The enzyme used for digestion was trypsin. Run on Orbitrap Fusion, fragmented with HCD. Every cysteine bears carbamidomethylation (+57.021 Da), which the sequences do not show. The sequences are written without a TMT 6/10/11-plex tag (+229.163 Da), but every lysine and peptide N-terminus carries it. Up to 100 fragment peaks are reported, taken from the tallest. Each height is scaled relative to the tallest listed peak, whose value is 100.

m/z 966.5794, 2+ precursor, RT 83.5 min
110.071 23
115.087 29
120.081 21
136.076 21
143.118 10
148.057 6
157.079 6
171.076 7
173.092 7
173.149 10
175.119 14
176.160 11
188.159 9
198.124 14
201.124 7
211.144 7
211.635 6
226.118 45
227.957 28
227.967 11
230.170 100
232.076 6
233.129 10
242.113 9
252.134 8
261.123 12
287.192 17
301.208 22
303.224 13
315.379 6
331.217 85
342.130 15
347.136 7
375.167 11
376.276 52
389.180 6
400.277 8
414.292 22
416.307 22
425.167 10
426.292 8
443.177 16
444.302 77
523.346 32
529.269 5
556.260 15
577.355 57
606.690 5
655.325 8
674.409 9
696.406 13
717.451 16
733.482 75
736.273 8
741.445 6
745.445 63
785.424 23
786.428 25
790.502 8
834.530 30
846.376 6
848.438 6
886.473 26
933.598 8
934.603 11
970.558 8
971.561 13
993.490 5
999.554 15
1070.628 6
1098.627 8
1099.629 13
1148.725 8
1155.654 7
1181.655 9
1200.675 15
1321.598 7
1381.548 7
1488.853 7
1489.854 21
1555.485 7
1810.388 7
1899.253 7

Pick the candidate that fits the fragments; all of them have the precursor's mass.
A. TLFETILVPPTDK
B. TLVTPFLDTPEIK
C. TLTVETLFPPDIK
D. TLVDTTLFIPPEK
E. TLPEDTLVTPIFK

TLPEDTLVTPIFK, candidate E.

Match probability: 0.99
Ion assignments: 120.081 F immonium | 230.170 cleaved tag | 303.224 a1 | 331.217 b1 | 342.130 internal PED | 376.276 y1 | 416.307 a2 | 426.292 b2-H2O | 443.177 internal PEDT | 444.302 b2 | 523.346 y2 | 556.260 internal PEDTL | 696.406 y10 2+ | 733.482 y4 | 785.424 b5 | 834.530 y5 | 886.473 b6 | 933.598 y6 | 971.561 a7 | 999.554 b7 | 1070.628 a8 | 1098.627 b8 | 1181.655 b9-H2O | 1488.853 y11